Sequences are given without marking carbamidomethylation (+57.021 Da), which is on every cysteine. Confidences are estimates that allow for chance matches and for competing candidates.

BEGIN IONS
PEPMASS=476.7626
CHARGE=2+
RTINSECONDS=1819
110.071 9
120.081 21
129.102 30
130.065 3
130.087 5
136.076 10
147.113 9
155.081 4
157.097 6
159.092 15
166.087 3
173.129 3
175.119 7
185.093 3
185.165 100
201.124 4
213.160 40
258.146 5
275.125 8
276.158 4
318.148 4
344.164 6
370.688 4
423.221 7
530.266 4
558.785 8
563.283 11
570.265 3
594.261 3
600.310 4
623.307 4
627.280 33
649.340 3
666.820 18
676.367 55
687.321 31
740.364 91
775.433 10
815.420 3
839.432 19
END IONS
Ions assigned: 147.113 is y1, 276.158 is y2, 423.221 is y3, 570.265 is y4, 627.280 is y5, 740.364 is y6, 370.688 is y6++, 839.432 is y7, 213.160 is b2, 129.102 is y1-H2O, 130.087 is y1-NH3, 258.146 is y2-H2O, 563.283 is y5-CH4SO, 676.367 is y6-CH4SO, 775.433 is y7-CH4SO, 185.165 is a2, 318.148 is internal-IGM[+15.9949], 120.081 is immonium F
Candidate sequences:
1) IVIGM[+15.9949]FEK: secure, 99%
Modifications: oxidation on M5 | Formula: C44H73N9O12S | Calculated mass: 951.5099 Da | Bond coverage: 7 of 7 | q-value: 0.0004 | Order not shown by the fragments: none

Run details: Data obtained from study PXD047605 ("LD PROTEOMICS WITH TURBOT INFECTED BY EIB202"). Species: Scophthalmus maximus. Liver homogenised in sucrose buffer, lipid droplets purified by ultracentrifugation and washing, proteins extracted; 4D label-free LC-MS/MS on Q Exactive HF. Sample conditions: material: liver lipid droplets; time: 48 hours post-injection; treatment: PBS injection (control). Proteolysis was carried out with trypsin. Instrument: Q Exactive HF; fragmentation: HCD.